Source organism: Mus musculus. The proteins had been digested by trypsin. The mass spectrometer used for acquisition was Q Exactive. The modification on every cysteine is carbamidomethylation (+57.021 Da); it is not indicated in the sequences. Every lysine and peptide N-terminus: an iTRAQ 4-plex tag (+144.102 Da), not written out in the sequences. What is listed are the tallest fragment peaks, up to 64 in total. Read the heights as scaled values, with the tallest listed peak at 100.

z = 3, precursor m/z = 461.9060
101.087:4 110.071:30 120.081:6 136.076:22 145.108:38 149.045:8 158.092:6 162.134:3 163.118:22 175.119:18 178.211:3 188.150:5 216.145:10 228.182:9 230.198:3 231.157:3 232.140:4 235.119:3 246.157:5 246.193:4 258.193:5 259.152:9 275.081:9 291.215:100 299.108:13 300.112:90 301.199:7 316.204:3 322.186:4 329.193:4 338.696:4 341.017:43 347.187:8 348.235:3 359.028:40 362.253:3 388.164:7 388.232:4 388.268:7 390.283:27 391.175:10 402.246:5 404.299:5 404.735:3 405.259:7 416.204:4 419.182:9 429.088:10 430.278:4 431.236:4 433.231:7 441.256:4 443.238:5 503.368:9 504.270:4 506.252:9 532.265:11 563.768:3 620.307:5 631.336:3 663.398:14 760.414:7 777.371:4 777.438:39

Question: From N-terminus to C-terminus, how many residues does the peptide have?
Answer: Number of residues: 9.

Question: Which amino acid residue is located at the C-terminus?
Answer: Lysine, symbol K.

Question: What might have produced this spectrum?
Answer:
1. LDGYDRDNK [firm, 98%]

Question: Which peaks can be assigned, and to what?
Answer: 136.076 is imm(Y), 145.108 is whole tag, 230.198 is a1, 258.193 is b1, 291.215 is y1, 338.696 is y4++, 388.232 is y2-NH3, 402.246 is a3, 405.259 is y2, 506.252 is y7++, 563.768 is y8++

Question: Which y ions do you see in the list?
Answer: y1, y2, y4, y7 and y8.

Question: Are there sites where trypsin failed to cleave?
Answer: 1: after R6.

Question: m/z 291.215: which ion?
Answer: Ion: y1. m/z: 291.215. Corresponds to the last residue (K), charge 1+.